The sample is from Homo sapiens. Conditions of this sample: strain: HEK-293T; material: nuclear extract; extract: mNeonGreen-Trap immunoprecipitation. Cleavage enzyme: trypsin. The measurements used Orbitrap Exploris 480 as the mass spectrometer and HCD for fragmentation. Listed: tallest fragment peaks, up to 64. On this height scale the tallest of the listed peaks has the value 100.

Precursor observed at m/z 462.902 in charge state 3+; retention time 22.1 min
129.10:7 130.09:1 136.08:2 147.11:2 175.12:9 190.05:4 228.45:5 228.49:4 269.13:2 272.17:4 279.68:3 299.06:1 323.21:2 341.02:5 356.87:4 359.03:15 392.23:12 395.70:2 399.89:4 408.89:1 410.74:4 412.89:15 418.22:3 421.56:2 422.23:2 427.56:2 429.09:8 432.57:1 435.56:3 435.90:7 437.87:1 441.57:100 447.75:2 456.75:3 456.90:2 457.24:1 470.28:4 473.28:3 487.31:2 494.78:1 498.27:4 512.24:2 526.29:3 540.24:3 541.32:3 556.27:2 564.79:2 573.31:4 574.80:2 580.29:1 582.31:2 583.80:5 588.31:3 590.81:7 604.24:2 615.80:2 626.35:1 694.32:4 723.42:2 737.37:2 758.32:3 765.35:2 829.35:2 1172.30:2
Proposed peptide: [+42.0106]-M[+15.9949]EREPGAAGVRR
P(correct): 99%
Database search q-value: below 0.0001
From protein: Nucleolar complex protein 4 homolog (NOC4L, Q9BVI4)
Measured neutral mass: 1385.684 Da
Residues the ladder does not order: P5-G6, G9-R11
Fragment annotation:
129.10 7 ?
130.09 1 ?
136.08 2 ?
147.11 2 ?
175.12 9 y1
190.05 4 b1
228.45 5 ?
228.49 4 ?
269.13 2 ?
272.17 4 ?
279.68 3 y5++
299.06 1 ?
323.21 2 ?
341.02 5 ?
356.87 4 y10+++
359.03 15 ?
392.23 12 y8++
395.70 2 ?
399.89 4 y11+++
408.89 1 ?
410.74 4 ?
412.89 15 ?
418.22 3 ?
421.56 2 ?
422.23 2 ?
427.56 2 ?
429.09 8 ?
432.57 1 ?
435.56 3 ?
435.90 7 ?
437.87 1 ?
441.57 100 p-CH4SO+++
447.75 2 y9-H2O++
456.75 3 y9++
456.90 2 p-H2O+++
457.24 1 ?
470.28 4 y4-NH3
473.28 3 ?
487.31 2 y4
494.78 1 ?
498.27 4 ?
512.24 2 ?
526.29 3 y10-NH3++
540.24 3 b4-CH4SO
541.32 3 y5-NH3
556.27 2 ?
564.79 2 ?
573.31 4 ?
574.80 2 ?
580.29 1 ?
582.31 2 ?
583.80 5 ?
588.31 3 ?
590.81 7 y11-NH3++
604.24 2 b4
615.80 2 ?
626.35 1 ?
694.32 4 b6-CH4SO
723.42 2 ?
737.37 2 ?
758.32 3 b6
765.35 2 b7-CH4SO
829.35 2 b7
1172.30 2 ?